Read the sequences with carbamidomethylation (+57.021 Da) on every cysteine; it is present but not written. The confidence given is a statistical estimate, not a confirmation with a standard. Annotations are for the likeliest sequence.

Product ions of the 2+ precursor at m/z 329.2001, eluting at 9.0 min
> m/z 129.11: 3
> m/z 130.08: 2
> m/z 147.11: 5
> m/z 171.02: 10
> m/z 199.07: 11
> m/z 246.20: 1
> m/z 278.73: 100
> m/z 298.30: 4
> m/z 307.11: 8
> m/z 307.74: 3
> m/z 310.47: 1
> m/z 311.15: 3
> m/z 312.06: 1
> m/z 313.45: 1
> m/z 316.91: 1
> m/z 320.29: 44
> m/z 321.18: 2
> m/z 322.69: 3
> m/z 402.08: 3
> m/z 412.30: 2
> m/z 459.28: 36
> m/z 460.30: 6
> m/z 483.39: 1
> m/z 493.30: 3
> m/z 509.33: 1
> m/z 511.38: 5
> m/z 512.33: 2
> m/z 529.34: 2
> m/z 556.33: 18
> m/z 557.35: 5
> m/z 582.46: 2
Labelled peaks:
129.11,y1-H2O
147.11,y1
171.02,a2
199.07,b2
246.20,y2
278.73,y6²⁺
320.29,prec-H2O²⁺
459.28,y5
460.30,y5 isotope
493.30,b6-H2O
511.38,b6
512.33,b6 isotope
556.33,y6
557.35,y6 isotope
ID: TPGGVVK
Confidence: 0.99
Monoisotopic mass: 656.3857 Da | Share of listed intensity explained: 86% | Protein: Large ribosomal subunit protein uL14 (rplN, P12875) | Residues: 47-53 | Protein's organism: Bacillus subtilis | Observed mass: 656.386 Da

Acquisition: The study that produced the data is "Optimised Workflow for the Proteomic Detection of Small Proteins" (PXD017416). Sample: Bacillus subtilis subsp. subtilis str. 168. Sample details: strain: 168 trp+; material: cells (intracellular proteins); extract: Lys-C digest; method: LTQ Orbitrap Elite, CID. Fragmentation was done with CID. MS2 resolution: low (0.5 m/z tolerance).